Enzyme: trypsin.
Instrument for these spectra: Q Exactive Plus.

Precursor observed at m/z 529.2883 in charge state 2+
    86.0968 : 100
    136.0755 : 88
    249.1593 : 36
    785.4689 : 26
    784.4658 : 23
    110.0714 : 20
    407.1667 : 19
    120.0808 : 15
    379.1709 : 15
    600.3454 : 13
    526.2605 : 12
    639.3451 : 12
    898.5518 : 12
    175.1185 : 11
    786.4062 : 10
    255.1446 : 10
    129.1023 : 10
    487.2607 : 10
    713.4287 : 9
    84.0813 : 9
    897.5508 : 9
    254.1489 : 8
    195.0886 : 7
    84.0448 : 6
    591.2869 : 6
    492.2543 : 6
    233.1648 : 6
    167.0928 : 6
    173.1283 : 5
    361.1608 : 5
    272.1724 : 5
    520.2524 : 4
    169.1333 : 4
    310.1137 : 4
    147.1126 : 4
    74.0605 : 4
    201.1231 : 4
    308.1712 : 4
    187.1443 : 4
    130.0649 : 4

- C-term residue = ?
  Arginine [R].

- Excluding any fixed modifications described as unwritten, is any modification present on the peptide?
  No, none.

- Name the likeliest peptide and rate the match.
  GTLFLTSYR
Certainty: 99%

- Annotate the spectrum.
  imm T at 74.0605 | imm L/I at 86.0968 | imm F at 120.0808 | imm Y at 136.0755 | y1 at 175.1185 | b3-H2O at 254.1489 | y8-NH3²⁺ at 492.2543 | y4 at 526.2605 | y5 at 639.3451 | y6 at 786.4062

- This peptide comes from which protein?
  Neuronal-specific septin-3 (JEQ12_015192, A0A836ALI2), residues 714 to 722 (other genes whose proteins hold it: 1).

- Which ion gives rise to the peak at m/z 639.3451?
  The ion observed at m/z 639.3451 is y5. It represents the last 5 residues (LTSYR), charge 1+.

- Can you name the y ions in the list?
  y1, y4, y5 and y6.